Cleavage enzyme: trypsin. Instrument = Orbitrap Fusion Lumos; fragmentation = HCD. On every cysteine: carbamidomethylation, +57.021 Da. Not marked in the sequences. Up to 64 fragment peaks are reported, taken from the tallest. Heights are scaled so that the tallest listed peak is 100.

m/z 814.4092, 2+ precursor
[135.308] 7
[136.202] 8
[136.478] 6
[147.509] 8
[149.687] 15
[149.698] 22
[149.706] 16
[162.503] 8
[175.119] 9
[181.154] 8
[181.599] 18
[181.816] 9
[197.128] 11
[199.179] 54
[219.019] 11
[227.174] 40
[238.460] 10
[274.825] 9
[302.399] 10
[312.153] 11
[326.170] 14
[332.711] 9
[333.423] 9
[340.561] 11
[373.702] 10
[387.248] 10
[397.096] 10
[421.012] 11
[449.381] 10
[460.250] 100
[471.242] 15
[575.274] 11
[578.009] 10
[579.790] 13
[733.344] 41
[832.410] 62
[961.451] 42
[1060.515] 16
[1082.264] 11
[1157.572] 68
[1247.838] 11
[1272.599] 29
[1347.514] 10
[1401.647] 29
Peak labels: 175.119 (y1) | 460.250 (y4) | 575.274 (y5) | 733.344 (y7) | 832.410 (y8) | 961.451 (y9) | 1060.515 (y10) | 1157.572 (y11) | 1272.599 (y12) | 1401.647 (y13) | 227.174 (b2) | 471.242 (b4) | 199.179 (a2) | 197.128 (int PV) | 312.153 (int DPV) | 326.170 (int PVE)
ID: LLEDPVEVSAN(+0.98)PSTR (near certain)
Mods: deamidation on N11 | Chemical formula: C69H114N18O27 | Order taken from the database: S9-A10, P12-T14